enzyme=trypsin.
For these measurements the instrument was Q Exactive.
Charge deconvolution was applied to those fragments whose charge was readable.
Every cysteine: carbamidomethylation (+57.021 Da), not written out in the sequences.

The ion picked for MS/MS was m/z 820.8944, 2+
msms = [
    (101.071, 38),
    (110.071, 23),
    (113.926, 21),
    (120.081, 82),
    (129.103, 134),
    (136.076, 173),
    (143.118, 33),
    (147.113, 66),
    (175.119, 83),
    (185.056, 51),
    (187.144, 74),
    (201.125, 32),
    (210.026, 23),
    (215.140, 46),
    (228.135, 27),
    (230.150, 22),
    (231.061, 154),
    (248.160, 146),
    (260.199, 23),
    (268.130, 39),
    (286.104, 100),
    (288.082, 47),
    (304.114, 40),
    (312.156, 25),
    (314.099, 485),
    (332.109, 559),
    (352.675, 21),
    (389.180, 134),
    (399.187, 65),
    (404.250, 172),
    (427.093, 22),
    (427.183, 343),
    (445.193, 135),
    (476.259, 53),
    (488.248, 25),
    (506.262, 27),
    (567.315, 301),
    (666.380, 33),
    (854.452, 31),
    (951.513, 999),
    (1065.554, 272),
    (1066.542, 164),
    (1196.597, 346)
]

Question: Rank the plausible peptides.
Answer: DDTIMNPSTVYGVTK, 99%

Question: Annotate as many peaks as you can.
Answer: y9 = 951.513, b3 = 332.109, b3-H2O = 314.099, y11 = 1196.597, b4-H2O = 427.183, y5 = 567.315, y10 = 1065.554, Y immonium = 136.076, y4 = 404.250, b2 = 231.061, y2 = 248.160, b4 = 445.193, y1-H2O = 129.103, internal TI-CO = 187.144, y1 = 147.113, y9^2+ = 476.259, internal TI = 215.140, a3 = 304.114, y6 = 666.380, internal TV = 201.125, y8 = 854.452, y2-H2O = 230.150

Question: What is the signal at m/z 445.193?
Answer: The peak at m/z 445.193 comes from b4, that is, the first 4 residues (DDTI), charge 1+.

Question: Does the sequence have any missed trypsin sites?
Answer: Zero missed sites.

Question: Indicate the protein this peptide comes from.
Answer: L-threonine 3-dehydrogenase, mitochondrial (Tb06.5F5.290, Q583Q5), residues 145 to 159.

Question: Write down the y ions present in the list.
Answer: y1, y2, y4, y5, y6, y8, y9, y10 and y11.